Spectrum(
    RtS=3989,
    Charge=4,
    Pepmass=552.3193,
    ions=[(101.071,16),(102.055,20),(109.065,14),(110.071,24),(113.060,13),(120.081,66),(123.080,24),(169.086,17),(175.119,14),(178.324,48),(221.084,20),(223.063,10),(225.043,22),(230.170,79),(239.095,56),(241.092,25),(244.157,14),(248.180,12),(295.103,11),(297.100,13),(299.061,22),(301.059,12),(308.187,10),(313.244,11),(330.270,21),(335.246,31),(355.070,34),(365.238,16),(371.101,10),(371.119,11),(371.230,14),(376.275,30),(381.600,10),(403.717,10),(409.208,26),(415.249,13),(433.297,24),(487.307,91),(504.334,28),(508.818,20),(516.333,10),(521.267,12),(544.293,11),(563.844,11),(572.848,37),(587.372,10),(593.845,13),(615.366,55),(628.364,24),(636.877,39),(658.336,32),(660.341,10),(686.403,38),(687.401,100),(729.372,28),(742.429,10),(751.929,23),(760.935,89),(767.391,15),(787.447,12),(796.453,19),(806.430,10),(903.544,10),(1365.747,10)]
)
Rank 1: (tmt)-GK(lac)QAFTQQIEELK(tmt)R - 0.75
Assigned peaks: 101.07: imm Q | 102.06: imm E | 120.08: imm F | 175.12: y1 | 230.17: tag ion | 244.16: b2(2+) | 308.19: b3(2+) | 487.31: b2 | 508.82: y6(2+) | 563.84: y7-18(2+) | 572.85: y7(2+) | 587.37: a3 | 615.37: b3 | 628.36: y8-17(2+) | 636.88: y8(2+) | 686.40: b4 | 687.40: y9(2+) | 751.93: y10-18(2+) | 760.94: y10(2+) | 787.45: y11-18(2+) | 796.45: y11(2+) | 903.54: y5

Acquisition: The analysed material came from Mus musculus. Recorded for this sample: strain: C57BL/6J; material: quadriceps muscle; extract: TiO2 phosphopeptide enrichment (acetyl-lysine flow-through); sex: female; mixed groups: young, aged, aged + Corylin, pooled reference. Digested with trypsin. The spectra were recorded on Orbitrap Fusion Lumos.